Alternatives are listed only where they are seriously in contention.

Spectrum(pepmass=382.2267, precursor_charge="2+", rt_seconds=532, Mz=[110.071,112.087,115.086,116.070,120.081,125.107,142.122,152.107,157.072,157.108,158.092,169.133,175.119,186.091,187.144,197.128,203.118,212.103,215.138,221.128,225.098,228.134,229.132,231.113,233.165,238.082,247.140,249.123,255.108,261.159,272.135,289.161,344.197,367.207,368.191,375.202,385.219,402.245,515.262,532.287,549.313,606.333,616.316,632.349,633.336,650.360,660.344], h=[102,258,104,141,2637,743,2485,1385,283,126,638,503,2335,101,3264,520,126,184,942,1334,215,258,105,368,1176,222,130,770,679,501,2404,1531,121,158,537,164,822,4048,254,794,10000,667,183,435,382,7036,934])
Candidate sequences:
1. TLFIGGR, 0.45
2. LTFIGGR, 0.45
Two adjacent residues could be the other way round.
Measured neutral mass: 762.439 Da
Peaks accounted for (top candidate): {"112.087": "immonium R-NH3", "120.081": "immonium F", "157.108": "y1-H2O", "158.092": "y1-NH3", "175.119": "y1", "187.144": "a2", "197.128": "b2-H2O", "215.138": "b2", "228.134": "int IGG", "233.165": "int LF-CO", "261.159": "int LF", "272.135": "y3-NH3", "289.161": "y3", "344.197": "b3-H2O", "375.202": "int FIGG", "385.219": "y4-NH3", "402.245": "y4", "532.287": "y5-NH3", "549.313": "y5"}

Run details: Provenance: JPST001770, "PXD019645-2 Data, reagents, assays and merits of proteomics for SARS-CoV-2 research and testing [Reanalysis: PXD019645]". Peptides were produced with trypsin as the protease. For these measurements the instrument was Orbitrap Fusion Lumos.